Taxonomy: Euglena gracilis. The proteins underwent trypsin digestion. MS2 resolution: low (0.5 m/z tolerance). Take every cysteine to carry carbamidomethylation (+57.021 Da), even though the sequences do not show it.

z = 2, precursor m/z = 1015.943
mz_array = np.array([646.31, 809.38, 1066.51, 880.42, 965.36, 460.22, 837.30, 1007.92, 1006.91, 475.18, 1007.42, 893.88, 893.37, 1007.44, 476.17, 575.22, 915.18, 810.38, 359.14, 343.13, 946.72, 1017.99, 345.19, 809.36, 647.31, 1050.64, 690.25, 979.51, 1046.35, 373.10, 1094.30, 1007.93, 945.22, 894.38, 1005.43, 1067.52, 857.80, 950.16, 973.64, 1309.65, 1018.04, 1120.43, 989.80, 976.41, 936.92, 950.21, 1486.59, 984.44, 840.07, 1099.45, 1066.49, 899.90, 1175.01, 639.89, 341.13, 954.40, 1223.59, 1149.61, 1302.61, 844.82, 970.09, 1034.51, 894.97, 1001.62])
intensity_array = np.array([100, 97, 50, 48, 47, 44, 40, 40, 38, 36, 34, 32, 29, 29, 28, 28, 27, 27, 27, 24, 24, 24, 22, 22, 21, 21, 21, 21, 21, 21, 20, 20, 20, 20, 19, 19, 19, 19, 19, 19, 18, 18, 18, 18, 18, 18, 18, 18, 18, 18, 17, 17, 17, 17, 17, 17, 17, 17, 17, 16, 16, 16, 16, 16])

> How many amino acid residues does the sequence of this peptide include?
Length: 16 residues.

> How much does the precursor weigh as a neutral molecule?
Neutral mass: 2029.871 Da; formula: (m/z − 1.00728) × 2.

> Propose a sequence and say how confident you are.
MNLDTDM[+15.9949]QWAYWDGLR - almost certain, 98%

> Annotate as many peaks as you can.
b3-18 341.13 | y3 345.19 | b3 359.14 | y4 460.22 | b5 575.22 | y5 646.31 | y5 M+1 647.31 | b6 690.25 | y6 809.38 | y6 M+1 810.38 | b7 837.30 | y7 880.42 | y14^2+ 893.88 | b8 965.36 | p-18^2+ 1006.91 | p-17^2+ 1007.92 | y8 1066.51 | y8 M+1 1067.52

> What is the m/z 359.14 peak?
Ion b3 is the peak at m/z 359.14: the first 3 residues (MNL), charge 1+.

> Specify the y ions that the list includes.
y3, y4, y5, y6, y7, y8 and y14.